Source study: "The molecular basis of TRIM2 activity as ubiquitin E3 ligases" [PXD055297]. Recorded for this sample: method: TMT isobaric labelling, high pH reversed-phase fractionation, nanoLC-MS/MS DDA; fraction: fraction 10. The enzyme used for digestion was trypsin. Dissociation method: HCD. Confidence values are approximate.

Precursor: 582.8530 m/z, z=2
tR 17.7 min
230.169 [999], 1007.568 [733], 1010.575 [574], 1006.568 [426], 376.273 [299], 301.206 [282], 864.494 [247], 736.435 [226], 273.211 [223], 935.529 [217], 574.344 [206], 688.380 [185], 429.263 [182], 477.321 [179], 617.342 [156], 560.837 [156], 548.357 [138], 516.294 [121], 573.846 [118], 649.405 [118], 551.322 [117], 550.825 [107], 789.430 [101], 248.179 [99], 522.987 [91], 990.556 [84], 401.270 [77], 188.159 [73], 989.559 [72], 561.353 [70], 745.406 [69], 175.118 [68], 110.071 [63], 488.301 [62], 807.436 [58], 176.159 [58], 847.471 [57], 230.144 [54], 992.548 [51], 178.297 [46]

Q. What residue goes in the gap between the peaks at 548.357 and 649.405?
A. The distance between the peaks is 101.048, which fits the residue mass of threonine (T), 101.048.

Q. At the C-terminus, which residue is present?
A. That is lysine (K).

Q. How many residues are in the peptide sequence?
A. Residue count: 7.

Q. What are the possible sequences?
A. [+229.1629]-AQSTATK[+229.1629] [0.99]

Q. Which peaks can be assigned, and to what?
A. 230.17 -> whole tag | 273.21 -> a1+ | 301.21 -> b1+ | 376.27 -> y1+ | 401.27 -> a2+ | 429.26 -> b2+ | 477.32 -> y2+ | 488.30 -> a3+ | 516.29 -> b3+ | 548.36 -> y3+ | 573.85 -> precursor-H2O++ | 617.34 -> b4+ | 649.41 -> y4+ | 688.38 -> b5+ | 736.44 -> y5+ | 789.43 -> b6+ | 847.47 -> y6-NH3+ | 864.49 -> y6+

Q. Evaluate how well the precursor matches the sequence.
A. The calculated m/z equals 582.8531; accordingly, the error equals -0.1 ppm.

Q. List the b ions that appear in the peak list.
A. b1, b2, b3, b4, b5 and b6.

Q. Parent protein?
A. VPS9 domain-containing protein 1 (Vps9d1, Q8C190, Mus musculus), residues 82 to 88.

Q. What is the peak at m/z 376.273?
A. Peak m/z 376.273 -> y1+: the last residue (K), charge 1+.